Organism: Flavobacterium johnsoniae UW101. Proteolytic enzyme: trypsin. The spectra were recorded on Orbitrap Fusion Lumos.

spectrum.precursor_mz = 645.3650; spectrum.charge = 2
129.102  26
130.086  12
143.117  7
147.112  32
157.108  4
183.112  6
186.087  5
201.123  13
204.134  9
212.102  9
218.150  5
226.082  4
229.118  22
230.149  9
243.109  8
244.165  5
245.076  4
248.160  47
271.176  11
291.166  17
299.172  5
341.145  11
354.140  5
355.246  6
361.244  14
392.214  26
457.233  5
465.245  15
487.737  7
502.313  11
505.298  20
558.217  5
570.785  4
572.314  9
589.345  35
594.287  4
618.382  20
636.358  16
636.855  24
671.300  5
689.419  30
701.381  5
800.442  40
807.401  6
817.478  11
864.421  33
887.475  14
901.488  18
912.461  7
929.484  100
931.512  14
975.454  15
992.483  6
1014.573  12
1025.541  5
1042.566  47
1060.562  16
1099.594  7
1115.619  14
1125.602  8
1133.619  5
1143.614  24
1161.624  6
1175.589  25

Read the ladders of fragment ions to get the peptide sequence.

Precursor at m/z 645.3650 and 2+, hence neutral mass 1288.715 Da.

Starting from water plus a proton (19.018), the y series reads from the C-terminus:
y1 147.112: +128.094 = K
y2 248.160: +101.048 = T
y3 361.244: +113.084 = L/I
y? 701.381: +340.137 = a gap (residues unknown)
y? 1133.619: +432.238 = a gap (residues unknown)
Taking the last y ion from MH+ leaves 156.10 = R

b fragments, read from the N-terminus, starting with one proton (1.007):
b? 355.246: +354.239 = a gap (residues unknown)
b? 502.313: +147.067 = F
b? 589.345: +87.032 = S
b? 800.442: +211.097 = a gap consistent with N + P
b? 929.484: +129.042 = E
b? 1042.566: +113.082 = L/I
b? 1143.614: +101.048 = T
Between the last b ion and the whole peptide (MH+ - H2O): 128.10 = K

Across the two ladders, b 355.246 to the complement of y 1133.619: 198.13 = maybe V + V

Putting the steps together: R<198.13>FS<211.097>ELTK. This is not a full sequence. Leu and Ile weigh the same, so both are written L.

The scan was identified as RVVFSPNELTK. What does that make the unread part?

198.13 Da is VV, whose residues add up to 198.137.
211.097 Da is PN, whose residues add up to 211.096.
The whole peptide comes to 1288.714 Da, against 1288.715 measured.

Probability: 0.99
Labelled peaks:
* 147.112 = y1
* 248.160 = y2
* 361.244 = y3
* 701.381 = y6
* 1133.619 = y10
* 355.246 = b3
* 502.313 = b4
* 589.345 = b5
* 800.442 = b7
* 929.484 = b8
* 465.245 = b8^2+
* 1042.566 = b9
* 1143.614 = b10
* 572.314 = b10^2+
* 129.102 = y1-H2O
* 130.086 = y1-NH3
* 230.149 = y2-H2O
* 392.214 = b7-NH3^2+
* 912.461 = b8-NH3
* 1025.541 = b9-NH3
* 1125.602 = b10-H2O
* 901.488 = a8
* 1014.573 = a9
* 1115.619 = a10
* 636.358 = precursor-H2O^2+
* 636.855 = precursor-NH3^2+
* 212.102 = internal-PN
* 341.145 = internal-PNE
Probably co-isolated: AGGLQGGGVNFDAK, 2+, precursor 645.83. Ions: b3 186.087, y2 218.150, b4 299.172, y5 594.287, y8 807.401, y9 864.421, y10 992.483